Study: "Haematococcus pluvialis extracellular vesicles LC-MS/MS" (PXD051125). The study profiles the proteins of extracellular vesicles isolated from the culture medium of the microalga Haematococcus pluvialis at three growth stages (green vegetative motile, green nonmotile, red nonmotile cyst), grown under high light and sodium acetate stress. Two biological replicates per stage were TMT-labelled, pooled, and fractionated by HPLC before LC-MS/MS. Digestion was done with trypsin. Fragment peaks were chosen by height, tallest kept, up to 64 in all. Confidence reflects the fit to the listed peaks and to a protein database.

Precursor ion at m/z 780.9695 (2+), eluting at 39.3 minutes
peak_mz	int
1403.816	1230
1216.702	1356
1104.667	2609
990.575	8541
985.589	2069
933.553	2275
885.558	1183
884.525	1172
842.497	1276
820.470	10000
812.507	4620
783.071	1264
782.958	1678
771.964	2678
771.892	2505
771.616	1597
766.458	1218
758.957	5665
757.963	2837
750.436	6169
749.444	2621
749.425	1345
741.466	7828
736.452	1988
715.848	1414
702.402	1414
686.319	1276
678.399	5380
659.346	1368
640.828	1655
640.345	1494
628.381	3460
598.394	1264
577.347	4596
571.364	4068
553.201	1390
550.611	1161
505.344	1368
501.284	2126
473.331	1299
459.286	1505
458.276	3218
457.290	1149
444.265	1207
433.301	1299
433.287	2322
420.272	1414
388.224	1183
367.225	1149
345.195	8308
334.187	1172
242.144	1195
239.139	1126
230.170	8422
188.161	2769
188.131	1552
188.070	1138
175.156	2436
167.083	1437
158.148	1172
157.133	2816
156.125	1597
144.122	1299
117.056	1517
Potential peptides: {"[TMT6plex]-DLIGIAATGSGK[TMT6plex]": "99%"}
Molecular formula: C63[13C]8H123N15[15N]2O21; Mass error: -2.8 ppm; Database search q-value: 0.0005; Stretches of unproven order: G9-S10, G11-K12
Marked peaks: 230.17 (cleaved tag), 345.20 (b(1)), 433.30 (y(2)), 458.28 (b(2)), 571.36 (b(3)), 577.35 (y(4)), 628.38 (b(4)), 678.40 (y(5)), 741.47 (b(5)), 749.44 (y(6)), 771.96 (p-H2O++), 812.51 (b(6)), 820.47 (y(7)), 933.55 (y(8)), 990.58 (y(9))